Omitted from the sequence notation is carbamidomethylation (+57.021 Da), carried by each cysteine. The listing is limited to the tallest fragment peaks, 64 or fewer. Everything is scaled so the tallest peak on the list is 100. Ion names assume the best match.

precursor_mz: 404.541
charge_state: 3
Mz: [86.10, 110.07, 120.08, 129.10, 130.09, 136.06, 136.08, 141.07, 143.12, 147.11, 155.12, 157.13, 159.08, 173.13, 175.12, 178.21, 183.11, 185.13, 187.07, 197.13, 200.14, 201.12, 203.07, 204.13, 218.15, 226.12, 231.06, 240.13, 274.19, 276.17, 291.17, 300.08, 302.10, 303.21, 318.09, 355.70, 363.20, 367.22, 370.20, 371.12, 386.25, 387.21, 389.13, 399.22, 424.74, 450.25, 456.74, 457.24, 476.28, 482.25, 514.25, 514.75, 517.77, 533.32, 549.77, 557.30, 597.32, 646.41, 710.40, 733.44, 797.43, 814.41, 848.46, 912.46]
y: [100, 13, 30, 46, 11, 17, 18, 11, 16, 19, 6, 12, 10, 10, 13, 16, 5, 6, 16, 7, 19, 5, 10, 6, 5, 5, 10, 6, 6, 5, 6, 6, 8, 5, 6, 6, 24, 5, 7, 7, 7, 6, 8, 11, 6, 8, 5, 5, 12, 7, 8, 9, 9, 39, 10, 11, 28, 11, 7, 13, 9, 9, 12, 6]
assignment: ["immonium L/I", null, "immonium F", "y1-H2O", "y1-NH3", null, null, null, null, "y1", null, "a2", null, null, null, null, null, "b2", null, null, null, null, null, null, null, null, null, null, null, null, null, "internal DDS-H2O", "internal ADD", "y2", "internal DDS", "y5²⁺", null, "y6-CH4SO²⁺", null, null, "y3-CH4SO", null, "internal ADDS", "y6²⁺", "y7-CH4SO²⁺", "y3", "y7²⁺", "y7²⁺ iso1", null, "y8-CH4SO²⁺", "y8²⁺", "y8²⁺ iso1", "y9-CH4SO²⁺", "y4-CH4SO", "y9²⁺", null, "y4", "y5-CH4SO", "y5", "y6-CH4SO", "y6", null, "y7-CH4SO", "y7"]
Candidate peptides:
#1 IADDSLFM[+15.9949]RK	near certain, 99%
Formula: C52H86N14O17S
Bonds covered: 9 of 9
Neutral mass: 1210.601 Da
Order not fixed by the main ion series: none

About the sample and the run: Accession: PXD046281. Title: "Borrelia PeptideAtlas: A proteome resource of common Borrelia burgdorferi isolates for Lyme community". The material is from Borreliella burgdorferi. Sample conditions: run type: fraction series; strain: B31-5A4; extract: total proteome, high pH reversed-phase fractionation; fraction: fraction 2.